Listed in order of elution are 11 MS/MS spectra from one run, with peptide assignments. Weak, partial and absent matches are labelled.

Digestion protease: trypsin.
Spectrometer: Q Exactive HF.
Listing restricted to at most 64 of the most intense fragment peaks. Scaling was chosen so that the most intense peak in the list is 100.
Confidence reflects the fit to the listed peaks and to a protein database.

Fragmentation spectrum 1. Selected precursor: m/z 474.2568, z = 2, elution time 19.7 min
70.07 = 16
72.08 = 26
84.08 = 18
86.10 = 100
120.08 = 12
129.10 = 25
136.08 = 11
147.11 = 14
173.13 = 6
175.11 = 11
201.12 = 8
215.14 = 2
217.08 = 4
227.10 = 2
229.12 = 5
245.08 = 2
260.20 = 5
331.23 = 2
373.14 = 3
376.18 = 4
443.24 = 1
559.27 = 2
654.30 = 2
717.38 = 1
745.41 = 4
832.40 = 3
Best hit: IDEAADALK picked at isotope +2
Certainty: likely, 75%
What each peak is:
K-NH3 immonium 84.08
L/I immonium 86.10
y1-H2O 129.10
y1 147.11
a2 201.12
internal DE-CO 217.08
b2 229.12
internal DE 245.08
y2 260.20
y3 331.23
y7 717.38
y8 832.40

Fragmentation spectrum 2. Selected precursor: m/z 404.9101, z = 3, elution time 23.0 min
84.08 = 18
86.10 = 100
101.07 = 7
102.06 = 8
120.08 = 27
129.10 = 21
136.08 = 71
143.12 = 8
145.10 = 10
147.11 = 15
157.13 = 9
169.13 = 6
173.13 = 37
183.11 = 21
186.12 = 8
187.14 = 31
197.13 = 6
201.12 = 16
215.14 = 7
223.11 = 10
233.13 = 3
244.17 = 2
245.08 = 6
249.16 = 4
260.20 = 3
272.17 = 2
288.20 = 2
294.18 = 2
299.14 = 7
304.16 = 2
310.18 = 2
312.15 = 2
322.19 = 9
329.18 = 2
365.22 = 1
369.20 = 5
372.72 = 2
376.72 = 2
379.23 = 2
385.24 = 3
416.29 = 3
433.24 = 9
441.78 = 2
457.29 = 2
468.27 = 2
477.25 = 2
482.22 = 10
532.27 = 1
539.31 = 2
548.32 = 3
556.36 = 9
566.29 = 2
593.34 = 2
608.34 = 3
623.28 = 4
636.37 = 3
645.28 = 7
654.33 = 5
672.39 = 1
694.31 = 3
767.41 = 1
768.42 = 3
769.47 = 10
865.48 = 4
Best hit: EVTINVVRPGK picked at isotope +1
Certainty: likely, 75%
What each peak is:
K-NH3 immonium 84.08
L/I immonium 86.10
a1 102.06
y1-H2O 129.10
y1 147.11
y2-H2O 186.12
a2 201.12
b3-H2O 312.15
internal TIN 329.18
y7-NH3(2+) 376.72
y7(2+) 385.24
y8(2+) 441.78
y4 457.29
y5 556.36
y7 769.47

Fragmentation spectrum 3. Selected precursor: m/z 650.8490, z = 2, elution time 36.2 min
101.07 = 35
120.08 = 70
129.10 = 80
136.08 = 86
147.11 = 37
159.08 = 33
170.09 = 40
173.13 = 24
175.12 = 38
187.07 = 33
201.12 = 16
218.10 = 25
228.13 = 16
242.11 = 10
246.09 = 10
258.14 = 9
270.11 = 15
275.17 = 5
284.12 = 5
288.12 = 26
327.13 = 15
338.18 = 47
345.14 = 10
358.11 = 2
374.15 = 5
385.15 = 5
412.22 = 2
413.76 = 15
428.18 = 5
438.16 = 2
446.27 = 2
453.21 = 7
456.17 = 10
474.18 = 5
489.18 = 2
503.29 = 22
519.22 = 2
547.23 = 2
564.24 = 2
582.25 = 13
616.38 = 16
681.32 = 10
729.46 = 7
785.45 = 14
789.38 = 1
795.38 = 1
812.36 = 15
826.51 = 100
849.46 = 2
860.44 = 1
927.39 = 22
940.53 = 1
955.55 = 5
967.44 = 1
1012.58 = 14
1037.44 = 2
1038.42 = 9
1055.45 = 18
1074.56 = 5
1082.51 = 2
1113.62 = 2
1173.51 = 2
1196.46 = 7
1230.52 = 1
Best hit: DATGEPIIGATVR picked at isotope +1
Certainty: near certain, 99%
What each peak is:
a2 159.08
y1 175.12
b2 187.07
b3-H2O 270.11
internal GEP 284.12
b3 288.12
b4-H2O 327.13
b4 345.14
y8(2+) 413.76
y4 446.27
b5-H2O 456.17
b5 474.18
y5 503.29
y6 616.38
y7 729.46
y8 826.51
y9 955.55
y10 1012.58
y11 1113.62

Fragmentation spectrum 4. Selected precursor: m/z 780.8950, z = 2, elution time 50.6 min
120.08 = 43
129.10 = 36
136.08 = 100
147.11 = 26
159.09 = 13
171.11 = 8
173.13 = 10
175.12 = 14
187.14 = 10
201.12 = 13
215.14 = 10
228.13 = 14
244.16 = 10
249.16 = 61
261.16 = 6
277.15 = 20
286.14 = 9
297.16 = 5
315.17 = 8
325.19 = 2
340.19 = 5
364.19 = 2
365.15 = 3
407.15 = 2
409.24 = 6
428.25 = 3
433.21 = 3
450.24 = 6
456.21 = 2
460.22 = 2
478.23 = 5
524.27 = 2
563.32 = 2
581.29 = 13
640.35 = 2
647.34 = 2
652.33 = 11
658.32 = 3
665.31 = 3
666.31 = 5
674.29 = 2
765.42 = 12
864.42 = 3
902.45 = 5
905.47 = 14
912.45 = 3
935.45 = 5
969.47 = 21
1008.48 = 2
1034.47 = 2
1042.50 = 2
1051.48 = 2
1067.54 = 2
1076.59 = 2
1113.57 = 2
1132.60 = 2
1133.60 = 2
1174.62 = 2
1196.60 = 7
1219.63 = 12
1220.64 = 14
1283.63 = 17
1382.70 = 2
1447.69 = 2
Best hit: IYSGGLGM(ox)LAGDYVK picked at isotope +1
Certainty: near certain, 99%
What each peak is:
y1-H2O 129.10
Y immonium 136.08
y1 147.11
internal GL 171.11
internal GGL 228.13
a2 249.16
b2 277.15
internal SGGL 315.17
b3 364.19
internal YSGG 365.15
internal AGDY 407.15
y3 409.24
a5 450.24
b5-H2O 460.22
b5 478.23
y4 524.27
y5 581.29
y6 652.33
y7 765.42
y9-CH4SO 905.47
y8 912.45
y9 969.47
y12-CH4SO 1132.60
y12-CH4SO 13C 1133.60
y12 1196.60
y13-CH4SO 1219.63
y13-CH4SO 13C 1220.64
y13 1283.63
y14-CH4SO 1382.70

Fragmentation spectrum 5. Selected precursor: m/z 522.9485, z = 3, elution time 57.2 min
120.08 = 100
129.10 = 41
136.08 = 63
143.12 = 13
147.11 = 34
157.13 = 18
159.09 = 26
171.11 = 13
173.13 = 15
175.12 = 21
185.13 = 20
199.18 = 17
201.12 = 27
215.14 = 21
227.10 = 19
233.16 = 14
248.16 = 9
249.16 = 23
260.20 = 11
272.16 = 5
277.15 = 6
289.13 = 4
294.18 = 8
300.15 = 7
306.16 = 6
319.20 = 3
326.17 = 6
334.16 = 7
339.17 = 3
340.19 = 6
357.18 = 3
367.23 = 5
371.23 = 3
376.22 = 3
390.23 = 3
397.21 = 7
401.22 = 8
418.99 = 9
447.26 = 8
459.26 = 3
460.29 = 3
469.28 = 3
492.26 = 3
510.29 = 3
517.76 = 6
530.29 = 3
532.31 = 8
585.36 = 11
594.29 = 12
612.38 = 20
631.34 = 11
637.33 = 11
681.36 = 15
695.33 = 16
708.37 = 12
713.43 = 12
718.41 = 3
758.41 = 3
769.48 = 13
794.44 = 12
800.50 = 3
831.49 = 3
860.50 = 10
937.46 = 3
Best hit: LGITFPEITAM(ox)QTK picked at isotope +1
Certainty: near certain, 98%
What each peak is:
F immonium 120.08
y1-H2O 129.10
a2 143.12
y1 147.11
b2 171.11
y2 248.16
internal GIT 272.16
y5-NH3(2+) 289.13
y6-H2O(2+) 339.17
internal PEI 340.19
b4-H2O 367.23
y3 376.22
y4-CH4SO 459.26
y9(2+) 517.76
y5-CH4SO 530.29
b5 532.31
y5 594.29
y6-CH4SO 631.34
y6 695.33
b7 758.41
y8 937.46

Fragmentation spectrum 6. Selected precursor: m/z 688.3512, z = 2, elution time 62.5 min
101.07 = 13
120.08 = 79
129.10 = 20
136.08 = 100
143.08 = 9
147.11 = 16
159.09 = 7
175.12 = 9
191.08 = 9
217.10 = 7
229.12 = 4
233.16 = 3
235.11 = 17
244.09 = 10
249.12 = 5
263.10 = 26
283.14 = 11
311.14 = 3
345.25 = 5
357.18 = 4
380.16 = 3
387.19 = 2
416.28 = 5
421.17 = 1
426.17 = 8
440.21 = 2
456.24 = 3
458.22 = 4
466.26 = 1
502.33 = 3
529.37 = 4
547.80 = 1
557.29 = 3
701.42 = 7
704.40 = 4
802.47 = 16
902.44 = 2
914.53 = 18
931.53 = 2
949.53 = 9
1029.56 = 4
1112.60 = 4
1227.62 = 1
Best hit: FDYFTGDLAVVK picked at isotope +1
Certainty: near certain, 99%
What each peak is:
F immonium 120.08
y1-H2O 129.10
Y immonium 136.08
y1 147.11
internal DL 229.12
a2 235.11
internal FT 249.12
b2 263.10
internal YF-CO 283.14
internal YF 311.14
y3 345.25
internal GDLA 357.18
internal TGDL 387.19
y4 416.28
internal FTGD 421.17
b3 426.17
y9-H2O(2+) 466.26
y5 529.37
y10-H2O(2+) 547.80
y7 701.42
y8 802.47
y9-H2O 931.53
y9 949.53
y10 1112.60
y11 1227.62

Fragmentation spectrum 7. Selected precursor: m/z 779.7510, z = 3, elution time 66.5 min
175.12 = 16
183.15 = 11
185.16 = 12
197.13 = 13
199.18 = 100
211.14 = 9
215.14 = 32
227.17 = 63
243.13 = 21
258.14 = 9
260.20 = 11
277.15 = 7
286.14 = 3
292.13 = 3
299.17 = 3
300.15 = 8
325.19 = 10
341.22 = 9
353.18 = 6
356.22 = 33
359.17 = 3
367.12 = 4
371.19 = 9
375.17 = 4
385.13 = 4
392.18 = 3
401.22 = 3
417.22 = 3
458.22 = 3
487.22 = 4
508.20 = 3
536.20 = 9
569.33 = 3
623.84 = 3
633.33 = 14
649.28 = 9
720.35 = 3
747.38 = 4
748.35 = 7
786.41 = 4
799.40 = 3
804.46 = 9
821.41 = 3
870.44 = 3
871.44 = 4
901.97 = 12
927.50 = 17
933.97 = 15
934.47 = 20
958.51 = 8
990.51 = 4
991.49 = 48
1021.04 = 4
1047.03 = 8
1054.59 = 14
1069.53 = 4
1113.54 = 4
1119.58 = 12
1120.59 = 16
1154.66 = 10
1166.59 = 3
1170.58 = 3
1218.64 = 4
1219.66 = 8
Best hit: LLEIGAEDYIVKPFNPM(ox)ELK picked at isotope +2
Certainty: very likely, 90%
What each peak is:
a2 199.18
internal LE-CO 215.14
b2 227.17
internal LE 243.13
y2 260.20
internal YI 277.15
internal EIG 300.15
b3 356.22
internal PFN 359.17
internal EIGA 371.19
internal DYI 392.18
internal PM(ox)EL 487.22
y5-CH4SO 569.33
y5 633.33
y16-CH4SO(2+) 901.97
y16(2+) 933.97
y16(2+) 13C 934.47
y17-CH4SO(2+) 958.51
y17(2+) 990.51
y8 991.49
y9 1119.58
y9 13C 1120.59
y10-CH4SO 1154.66
y10 1218.64
y10 13C 1219.66

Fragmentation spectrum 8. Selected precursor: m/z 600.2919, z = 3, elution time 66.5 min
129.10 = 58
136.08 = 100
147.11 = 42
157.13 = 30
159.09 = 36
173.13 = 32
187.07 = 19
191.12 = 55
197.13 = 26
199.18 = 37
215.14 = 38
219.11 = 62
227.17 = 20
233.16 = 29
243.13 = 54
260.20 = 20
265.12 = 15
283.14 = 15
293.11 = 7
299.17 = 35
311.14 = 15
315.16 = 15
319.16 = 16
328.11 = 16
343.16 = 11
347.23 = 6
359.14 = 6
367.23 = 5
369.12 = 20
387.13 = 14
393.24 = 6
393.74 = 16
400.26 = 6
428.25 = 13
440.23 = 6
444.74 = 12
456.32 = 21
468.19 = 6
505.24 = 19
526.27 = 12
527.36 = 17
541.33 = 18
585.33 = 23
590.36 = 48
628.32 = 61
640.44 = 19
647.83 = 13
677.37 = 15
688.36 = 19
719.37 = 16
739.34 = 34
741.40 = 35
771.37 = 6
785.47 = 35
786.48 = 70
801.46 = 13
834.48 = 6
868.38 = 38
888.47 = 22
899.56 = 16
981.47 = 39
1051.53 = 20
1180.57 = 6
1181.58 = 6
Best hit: EGMSVLEYFISTHGAR picked at isotope +2
Certainty: very likely, 90%
What each peak is:
Y immonium 136.08
b2 187.07
b4-H2O 387.13
y4 440.23
y8(2+) 444.74
y9(2+) 526.27
y6 628.32
y7 741.40
y8 888.47
y9 1051.53
y10 1180.57
y10 13C 1181.58

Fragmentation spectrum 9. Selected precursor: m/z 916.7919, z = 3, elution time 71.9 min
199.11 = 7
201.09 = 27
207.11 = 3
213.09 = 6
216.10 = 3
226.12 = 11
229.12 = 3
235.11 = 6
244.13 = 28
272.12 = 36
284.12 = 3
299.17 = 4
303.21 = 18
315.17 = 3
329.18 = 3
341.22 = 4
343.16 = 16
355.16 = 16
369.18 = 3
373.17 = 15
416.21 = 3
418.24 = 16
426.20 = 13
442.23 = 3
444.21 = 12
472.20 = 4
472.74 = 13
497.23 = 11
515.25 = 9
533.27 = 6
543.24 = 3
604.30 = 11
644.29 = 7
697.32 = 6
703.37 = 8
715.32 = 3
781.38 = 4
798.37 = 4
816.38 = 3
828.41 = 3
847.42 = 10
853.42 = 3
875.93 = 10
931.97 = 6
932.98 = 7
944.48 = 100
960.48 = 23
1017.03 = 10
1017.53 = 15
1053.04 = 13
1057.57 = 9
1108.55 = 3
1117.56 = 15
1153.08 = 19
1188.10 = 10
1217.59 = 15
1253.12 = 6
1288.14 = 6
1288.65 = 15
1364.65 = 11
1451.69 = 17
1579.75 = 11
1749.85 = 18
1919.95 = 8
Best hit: TAAEAAEAIGIGLQSFC(cam)IPGSVADDRK picked at isotope +1
Certainty: likely, 70%
What each peak is:
internal AE 201.09
internal SF-CO 207.11
internal QS 216.10
b3-H2O 226.12
internal SF 235.11
b3 244.13
internal AAE 272.12
internal GLQ 299.17
y2 303.21
internal GSVA 315.17
internal LQS 329.18
internal IGIG 341.22
internal AAEA 343.16
b4-H2O 355.16
b4 373.17
a5 416.21
y3 418.24
b5-H2O 426.20
b5 444.21
y9(2+) 472.74
b6-H2O 497.23
b6 515.25
y4 533.27
y5 604.30
b7 644.29
b8-H2O 697.32
y6 703.37
b8 715.32
y14-H2O(2+) 781.38
b9 828.41
y8 847.42
y17(2+) 931.97
y9 944.48
y18(2+) 960.48
y19(2+) 1017.03
y19(2+) 13C 1017.53
y10 1057.57
y21-NH3(2+) 1108.55
y23(2+) 1188.10
y11 1217.59
y25(2+) 1288.14
y25(2+) 13C 1288.65
y12 1364.65
y13 1451.69
y14 1579.75
y16 1749.85
y18 1919.95

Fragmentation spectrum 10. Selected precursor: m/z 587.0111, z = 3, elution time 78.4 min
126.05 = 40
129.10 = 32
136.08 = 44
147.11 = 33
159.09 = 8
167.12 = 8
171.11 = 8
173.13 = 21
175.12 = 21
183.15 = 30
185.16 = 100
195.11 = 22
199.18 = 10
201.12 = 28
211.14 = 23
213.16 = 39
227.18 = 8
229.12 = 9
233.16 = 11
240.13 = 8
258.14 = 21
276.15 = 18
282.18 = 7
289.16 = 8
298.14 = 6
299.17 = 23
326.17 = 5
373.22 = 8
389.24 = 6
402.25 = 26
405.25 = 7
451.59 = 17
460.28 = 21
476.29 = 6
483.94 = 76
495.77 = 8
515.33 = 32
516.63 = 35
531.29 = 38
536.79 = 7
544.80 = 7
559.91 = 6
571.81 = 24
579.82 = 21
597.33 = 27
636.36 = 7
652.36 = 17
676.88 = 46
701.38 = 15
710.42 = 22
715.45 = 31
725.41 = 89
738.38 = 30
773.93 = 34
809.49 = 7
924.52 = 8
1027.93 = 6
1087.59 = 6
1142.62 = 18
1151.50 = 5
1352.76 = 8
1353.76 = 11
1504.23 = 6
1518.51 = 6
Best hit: LVPPPLAFDVLHAIEK
Certainty: likely, 75%
What each peak is:
y1-H2O 129.10
y1 147.11
internal PP-CO 167.12
internal PL-CO 183.15
a2 185.16
internal PP 195.11
internal PL 211.14
b2 213.16
y2-H2O 258.14
y2 276.15
internal PLA 282.18
y5(2+) 299.17
y3 389.24
y7(2+) 405.25
y4 460.28
internal PPPLA 476.29
y13(3+) 483.94
y10(2+) 571.81
y5 597.33
y12(2+) 676.88
y6 710.42
y13(2+) 725.41
y14(2+) 773.93
y7 809.49
y8 924.52
y10 1142.62
y12 1352.76
y12 13C 1353.76

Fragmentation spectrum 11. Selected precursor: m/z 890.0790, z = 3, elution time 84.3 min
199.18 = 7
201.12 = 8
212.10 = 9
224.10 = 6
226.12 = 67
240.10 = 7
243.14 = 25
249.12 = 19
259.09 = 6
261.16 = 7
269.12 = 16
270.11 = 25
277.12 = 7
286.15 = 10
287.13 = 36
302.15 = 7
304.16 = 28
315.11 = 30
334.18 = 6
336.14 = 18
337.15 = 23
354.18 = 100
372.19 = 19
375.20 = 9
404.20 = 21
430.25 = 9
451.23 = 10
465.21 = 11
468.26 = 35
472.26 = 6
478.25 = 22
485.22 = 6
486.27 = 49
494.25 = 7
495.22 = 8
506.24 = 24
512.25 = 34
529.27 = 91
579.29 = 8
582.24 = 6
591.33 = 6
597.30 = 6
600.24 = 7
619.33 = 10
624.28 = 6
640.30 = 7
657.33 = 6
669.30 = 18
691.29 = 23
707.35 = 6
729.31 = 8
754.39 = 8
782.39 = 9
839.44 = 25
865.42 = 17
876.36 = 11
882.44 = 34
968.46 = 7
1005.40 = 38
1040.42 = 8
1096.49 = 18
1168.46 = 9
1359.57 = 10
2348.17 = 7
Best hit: GIFGMIYPGC(cam)PSTFEEPQQPQQR(cit)
Certainty: very likely, 85%
What each peak is:
y2-H2O 286.15
y2-NH3 287.13
internal GMI 302.15
y2 304.16
internal PGC(cam) 315.11
internal FGM 336.14
internal PQQ 354.18
b4 375.20
internal PQQP 451.23
internal GMIY 465.21
a5 478.25
b5 506.24
y4-NH3 512.25
y4 529.27
internal PQQPQ 579.29
a6 591.33
internal PGC(cam)PST 600.24
b6 619.33
y5-NH3 640.30
y5 657.33
internal PSTFEE 691.29
internal PQQPQQ 707.35
a7 754.39
b7 782.39
y7-NH3 865.42
y7 882.44
b10 1096.49